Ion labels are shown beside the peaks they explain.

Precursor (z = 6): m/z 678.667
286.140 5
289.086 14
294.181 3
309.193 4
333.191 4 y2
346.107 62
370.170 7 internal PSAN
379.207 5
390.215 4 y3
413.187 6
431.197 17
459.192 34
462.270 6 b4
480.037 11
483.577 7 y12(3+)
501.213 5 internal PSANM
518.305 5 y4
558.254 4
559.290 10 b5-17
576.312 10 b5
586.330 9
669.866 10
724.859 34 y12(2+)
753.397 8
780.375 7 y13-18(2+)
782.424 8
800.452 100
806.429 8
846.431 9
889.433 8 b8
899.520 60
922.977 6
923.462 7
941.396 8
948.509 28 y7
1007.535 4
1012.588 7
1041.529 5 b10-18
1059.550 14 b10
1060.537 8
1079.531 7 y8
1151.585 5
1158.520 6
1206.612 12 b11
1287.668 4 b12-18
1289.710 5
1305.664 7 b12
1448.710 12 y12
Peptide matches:
#1 KIGYNPDTVAFVPISGWNGDNMLEPSANMPWFKGWK [90%]
Formula: C189H272N46O51S2; Monoisotopic mass: 4065.9546 Da; Share of listed intensity explained: 31%; Bond coverage: 12 of 35; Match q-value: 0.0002; Source protein: Elongation factor 1-alpha 1 (Eef1a1, P10126); Position in protein: 180-215; Organism: Mus musculus; Precursor neutral mass: 4065.958 Da; Order taken from the database: K1-Y4, P6-T8, V9-A10, P13-E24, P25-N28, P30-F32, W35-K36

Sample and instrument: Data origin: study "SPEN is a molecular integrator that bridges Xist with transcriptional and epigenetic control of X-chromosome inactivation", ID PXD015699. The biological material was derived from Mus musculus. Cleavage enzyme: trypsin. MS instrument: Q Exactive HF-X | fragmentation: HCD.